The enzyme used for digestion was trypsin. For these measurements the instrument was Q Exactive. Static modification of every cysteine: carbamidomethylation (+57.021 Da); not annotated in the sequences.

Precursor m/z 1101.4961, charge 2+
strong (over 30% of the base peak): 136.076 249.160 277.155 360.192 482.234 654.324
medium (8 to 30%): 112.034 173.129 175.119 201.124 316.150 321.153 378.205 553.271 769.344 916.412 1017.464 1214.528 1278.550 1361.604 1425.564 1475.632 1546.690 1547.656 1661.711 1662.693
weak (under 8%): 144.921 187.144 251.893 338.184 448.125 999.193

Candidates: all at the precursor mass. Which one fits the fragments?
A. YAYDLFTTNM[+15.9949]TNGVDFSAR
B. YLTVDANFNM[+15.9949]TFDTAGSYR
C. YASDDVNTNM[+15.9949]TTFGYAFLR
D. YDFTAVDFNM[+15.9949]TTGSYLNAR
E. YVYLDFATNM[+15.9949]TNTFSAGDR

B, i.e. YLTVDANFNM[+15.9949]TFDTAGSYR. Match counts for b and y ions: 1 for A, 11 for B, 1 for C, 1 for D and 2 for E.

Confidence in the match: 0.99
Ion assignments:
- 175.12: y1
- 338.18: y2
- 482.23: y4
- 553.27: y5
- 654.32: y6
- 769.34: y7
- 916.41: y8
- 1017.46: y9
- 1278.55: y11
- 277.16: b2
- 378.21: b3
- 321.15: y2-NH3
- 1361.60: y12-CH4SO
- 1546.69: y14-CH4SO
- 1661.71: y15-CH4SO
- 360.19: b3-H2O
- 249.16: a2
- 173.13: internal-TV-CO
- 201.12: internal-TV
- 316.15: internal-TVD
- 136.08: imm Y